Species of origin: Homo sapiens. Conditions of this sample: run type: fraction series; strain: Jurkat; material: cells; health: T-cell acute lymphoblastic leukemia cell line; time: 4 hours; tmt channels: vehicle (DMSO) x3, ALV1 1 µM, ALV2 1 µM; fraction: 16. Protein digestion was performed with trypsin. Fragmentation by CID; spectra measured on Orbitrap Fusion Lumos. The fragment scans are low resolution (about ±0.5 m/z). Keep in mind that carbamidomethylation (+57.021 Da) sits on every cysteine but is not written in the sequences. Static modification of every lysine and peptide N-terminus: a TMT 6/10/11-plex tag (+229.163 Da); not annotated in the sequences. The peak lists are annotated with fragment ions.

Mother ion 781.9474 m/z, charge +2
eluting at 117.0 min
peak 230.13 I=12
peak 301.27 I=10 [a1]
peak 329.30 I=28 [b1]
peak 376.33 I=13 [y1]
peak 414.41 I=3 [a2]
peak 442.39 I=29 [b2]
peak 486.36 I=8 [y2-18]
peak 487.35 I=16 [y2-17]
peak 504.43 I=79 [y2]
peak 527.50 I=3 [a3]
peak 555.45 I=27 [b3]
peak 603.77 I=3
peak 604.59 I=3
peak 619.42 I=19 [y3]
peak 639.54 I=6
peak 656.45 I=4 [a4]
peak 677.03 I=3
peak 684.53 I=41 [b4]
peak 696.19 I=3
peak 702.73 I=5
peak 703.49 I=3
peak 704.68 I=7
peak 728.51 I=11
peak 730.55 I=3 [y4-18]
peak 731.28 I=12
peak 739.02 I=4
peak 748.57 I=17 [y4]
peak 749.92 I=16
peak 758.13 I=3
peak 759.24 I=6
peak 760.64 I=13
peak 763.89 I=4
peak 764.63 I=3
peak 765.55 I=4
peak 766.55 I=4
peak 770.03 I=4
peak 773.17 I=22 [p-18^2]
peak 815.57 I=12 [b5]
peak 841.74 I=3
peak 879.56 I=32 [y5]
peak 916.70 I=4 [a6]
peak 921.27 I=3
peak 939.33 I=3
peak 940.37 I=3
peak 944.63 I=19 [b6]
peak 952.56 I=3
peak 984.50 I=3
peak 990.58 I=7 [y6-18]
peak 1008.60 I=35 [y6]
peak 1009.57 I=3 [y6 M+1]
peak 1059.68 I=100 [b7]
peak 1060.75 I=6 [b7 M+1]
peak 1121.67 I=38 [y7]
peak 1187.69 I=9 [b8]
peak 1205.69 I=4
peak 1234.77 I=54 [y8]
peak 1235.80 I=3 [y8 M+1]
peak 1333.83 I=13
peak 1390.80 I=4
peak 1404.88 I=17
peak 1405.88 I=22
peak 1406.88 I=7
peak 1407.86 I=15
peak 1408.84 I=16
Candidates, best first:
* VLLEMEDQK [confident, 99%]
PTMs: only the fixed ones | Chemical formula: C63[13C]8H121N13[15N]2O21S | Theoretical neutral mass: 1561.8791 Da | Cleavages seen: 8 of 8 | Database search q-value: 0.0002